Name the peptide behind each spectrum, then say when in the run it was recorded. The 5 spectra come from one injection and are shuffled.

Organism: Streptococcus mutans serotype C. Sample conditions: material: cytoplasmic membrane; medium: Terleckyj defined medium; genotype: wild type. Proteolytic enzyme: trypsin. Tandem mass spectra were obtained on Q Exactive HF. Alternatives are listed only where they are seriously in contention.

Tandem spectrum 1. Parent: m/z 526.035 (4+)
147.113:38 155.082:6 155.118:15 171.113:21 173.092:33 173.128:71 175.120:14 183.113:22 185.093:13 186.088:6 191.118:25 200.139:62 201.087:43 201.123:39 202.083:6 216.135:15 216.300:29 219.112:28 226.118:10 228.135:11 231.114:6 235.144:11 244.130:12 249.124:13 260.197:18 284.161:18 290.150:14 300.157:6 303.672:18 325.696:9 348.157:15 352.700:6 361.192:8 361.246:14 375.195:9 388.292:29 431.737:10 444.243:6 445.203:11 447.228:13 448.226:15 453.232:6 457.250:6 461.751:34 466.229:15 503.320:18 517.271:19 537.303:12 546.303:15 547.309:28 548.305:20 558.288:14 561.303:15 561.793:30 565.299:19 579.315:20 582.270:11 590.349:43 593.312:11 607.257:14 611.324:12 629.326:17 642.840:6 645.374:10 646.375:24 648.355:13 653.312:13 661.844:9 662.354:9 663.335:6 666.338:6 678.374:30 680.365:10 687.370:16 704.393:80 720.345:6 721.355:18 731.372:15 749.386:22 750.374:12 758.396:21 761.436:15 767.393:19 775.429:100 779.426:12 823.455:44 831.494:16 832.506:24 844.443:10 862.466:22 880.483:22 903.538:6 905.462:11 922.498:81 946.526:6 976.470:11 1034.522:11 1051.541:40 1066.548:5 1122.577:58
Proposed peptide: ISSKYVTTVAEFANSDKIK
Match probability: 99%
Assignments: y1 = 147.113 | internal-VA = 171.113 | internal-AE-CO = 173.092 | a2 = 173.128 | b2-H2O = 183.113 | internal-AN = 186.088 | internal-FA-CO = 191.118 | internal-AE = 201.087 | b2 = 201.123 | internal-NS = 202.083 | internal-SK = 216.135 | internal-FA = 219.112 | internal-DK = 244.130 | y2 = 260.197 | internal-VAE = 300.157 | internal-AEF = 348.157 | y6^2 = 352.700 | y3 = 388.292 | b8-H2O^2 = 431.737 | internal-SDKI = 444.243 | internal-NSDK = 445.203 | y8-NH3^2 = 453.232 | y8^2 = 461.751 | internal-SSKY = 466.229 | y4 = 503.320 | y9-H2O^2 = 517.271 | b5-H2O = 561.303 | y10^2 = 561.793 | b5 = 579.315 | y5 = 590.349 | y11^2 = 611.324 | y12^2 = 661.844 | b6 = 678.374 | y6-NH3 = 687.370 | y6 = 704.393 | y7-NH3 = 758.396 | y7 = 775.429 | b7 = 779.426 | b8-H2O = 862.466 | b8 = 880.483 | y8-NH3 = 905.462 | y8 = 922.498 | y9-NH3 = 1034.522 | y9 = 1051.541 | y10 = 1122.577
Elution time: 62.1 minutes

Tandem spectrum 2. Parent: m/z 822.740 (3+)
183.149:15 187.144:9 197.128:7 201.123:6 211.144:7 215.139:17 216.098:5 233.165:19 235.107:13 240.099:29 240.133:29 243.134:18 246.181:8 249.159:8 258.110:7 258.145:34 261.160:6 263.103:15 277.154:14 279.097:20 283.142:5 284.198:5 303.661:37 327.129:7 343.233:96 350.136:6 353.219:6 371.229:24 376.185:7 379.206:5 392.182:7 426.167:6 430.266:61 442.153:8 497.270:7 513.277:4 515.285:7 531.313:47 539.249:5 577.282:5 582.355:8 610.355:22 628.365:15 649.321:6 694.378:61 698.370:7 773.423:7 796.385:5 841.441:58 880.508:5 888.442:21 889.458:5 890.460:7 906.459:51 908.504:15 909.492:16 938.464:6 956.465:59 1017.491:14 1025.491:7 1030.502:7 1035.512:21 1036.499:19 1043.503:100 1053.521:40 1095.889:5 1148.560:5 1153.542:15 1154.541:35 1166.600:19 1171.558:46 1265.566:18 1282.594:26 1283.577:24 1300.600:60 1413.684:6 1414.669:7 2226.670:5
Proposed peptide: EKSGLLYDFIEQSDFYTSPVK
Match probability: 99%
Assignments: internal-PV = 197.128 | internal-IE-CO = 215.139 | internal-QS = 216.098 | internal-FI-CO = 233.165 | internal-DF-CO = 235.107 | internal-EQ-H2O = 240.099 | b2-H2O = 240.133 | internal-IE = 243.134 | y2 = 246.181 | internal-LY-CO = 249.159 | internal-EQ = 258.110 | b2 = 258.145 | internal-FI = 261.160 | internal-DF = 263.103 | internal-LY = 277.154 | internal-YD = 279.097 | internal-GLL = 284.198 | y3 = 343.233 | internal-SDF = 350.136 | internal-SGLL = 371.229 | internal-DFI = 376.185 | internal-LYD = 392.182 | internal-YDF = 426.167 | y4 = 430.266 | b5-H2O = 497.270 | b5 = 515.285 | y5 = 531.313 | internal-LYDF = 539.249 | y10-H2O^2 = 577.282 | b6-H2O = 610.355 | b6 = 628.365 | y6 = 694.378 | b7-H2O = 773.423 | y7 = 841.441 | b8-H2O = 888.442 | b8 = 906.459 | y8-H2O = 938.464 | y8 = 956.465 | y9-H2O = 1025.491 | b9-H2O = 1035.512 | b9-NH3 = 1036.499 | y9 = 1043.503 | b9 = 1053.521 | y10-H2O = 1153.542 | y10-NH3 = 1154.541 | b10 = 1166.600 | y10 = 1171.558 | y11-H2O = 1282.594 | y11-NH3 = 1283.577 | y11 = 1300.600 | y12 = 1413.684
Elution time: 111.0 minutes

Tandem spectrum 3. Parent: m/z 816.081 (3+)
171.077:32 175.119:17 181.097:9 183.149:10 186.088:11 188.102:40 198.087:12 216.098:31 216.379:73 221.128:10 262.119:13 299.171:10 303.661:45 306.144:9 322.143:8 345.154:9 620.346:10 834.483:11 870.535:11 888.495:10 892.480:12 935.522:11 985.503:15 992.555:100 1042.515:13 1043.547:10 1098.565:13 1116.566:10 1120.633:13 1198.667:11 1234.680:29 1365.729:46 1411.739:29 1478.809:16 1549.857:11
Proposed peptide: NTFNADSFALMNKGTTIINFAR
Match probability: 99%
Assignments: y1 = 175.119 | internal-NA = 186.088 | a2 = 188.102 | b2-H2O = 198.087 | b2 = 216.098 | internal-FN = 262.119 | internal-SFA = 306.144 | b3-H2O = 345.154 | y5 = 620.346 | y7 = 834.483 | y16^2 = 892.480 | y8 = 935.522 | y18^2 = 985.503 | y9 = 992.555 | y19^2 = 1042.515 | y10 = 1120.633 | y11 = 1234.680 | y12 = 1365.729 | y13 = 1478.809 | y14 = 1549.857
Elution time: 100.3 minutes

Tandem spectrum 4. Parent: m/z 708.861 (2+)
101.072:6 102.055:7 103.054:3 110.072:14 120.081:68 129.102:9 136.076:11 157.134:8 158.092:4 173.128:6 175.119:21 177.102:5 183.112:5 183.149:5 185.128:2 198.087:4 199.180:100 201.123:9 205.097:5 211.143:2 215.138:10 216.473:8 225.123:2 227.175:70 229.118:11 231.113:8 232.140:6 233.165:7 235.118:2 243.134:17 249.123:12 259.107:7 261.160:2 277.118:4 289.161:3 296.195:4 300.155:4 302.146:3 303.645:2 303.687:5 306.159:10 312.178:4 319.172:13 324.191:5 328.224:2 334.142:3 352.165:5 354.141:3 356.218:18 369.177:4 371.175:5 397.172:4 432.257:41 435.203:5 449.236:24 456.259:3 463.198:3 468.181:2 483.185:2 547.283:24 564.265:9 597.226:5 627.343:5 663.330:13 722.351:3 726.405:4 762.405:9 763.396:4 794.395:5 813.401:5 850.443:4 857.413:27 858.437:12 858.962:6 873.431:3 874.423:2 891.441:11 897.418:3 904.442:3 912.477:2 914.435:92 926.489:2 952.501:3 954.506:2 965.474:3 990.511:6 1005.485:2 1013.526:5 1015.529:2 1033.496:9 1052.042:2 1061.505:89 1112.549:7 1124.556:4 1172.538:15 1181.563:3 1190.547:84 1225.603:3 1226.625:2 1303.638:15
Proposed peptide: ILEFGFYDLSGR
Match probability: 99%
Assignments: immonium E = 102.055 | immonium F = 120.081 | immonium Y = 136.076 | y1-NH3 = 158.092 | internal-LS-CO = 173.128 | y1 = 175.119 | internal-FG-CO = 177.102 | internal-LS-H2O = 183.112 | a2 = 199.180 | internal-LS = 201.123 | internal-FG = 205.097 | internal-LE-CO = 215.138 | internal-LE-H2O = 225.123 | b2 = 227.175 | internal-DL = 229.118 | y2 = 232.140 | internal-LE = 243.134 | internal-EF-CO = 249.123 | internal-EF-H2O = 259.107 | internal-EF = 277.118 | y3-NH3 = 302.146 | y3 = 319.172 | a3 = 328.224 | internal-EFG = 334.142 | internal-FGF = 352.165 | b3 = 356.218 | y4 = 432.257 | internal-GFYD = 483.185 | y5 = 547.283 | y7 = 857.413 | y8-NH3 = 897.418 | y8 = 914.435 | y9 = 1061.505 | y10-H2O = 1172.538 | y10 = 1190.547 | y11 = 1303.638
Elution time: 103.7 minutes

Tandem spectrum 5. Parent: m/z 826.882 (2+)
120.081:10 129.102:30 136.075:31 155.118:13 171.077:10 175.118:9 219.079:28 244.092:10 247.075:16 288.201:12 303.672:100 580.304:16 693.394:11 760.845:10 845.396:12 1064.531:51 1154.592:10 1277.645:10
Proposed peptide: DMENVNQEIYELR
Match probability: 99%
Assignments: immonium Y = 136.075 | y1 = 175.118 | a2 = 219.079 | internal-EN = 244.092 | b2 = 247.075 | y2 = 288.201 | y4 = 580.304 | y5 = 693.394 | y12-NH3^2 = 760.845 | y8 = 1064.531 | y10 = 1277.645
Elution time: 79.6 minutes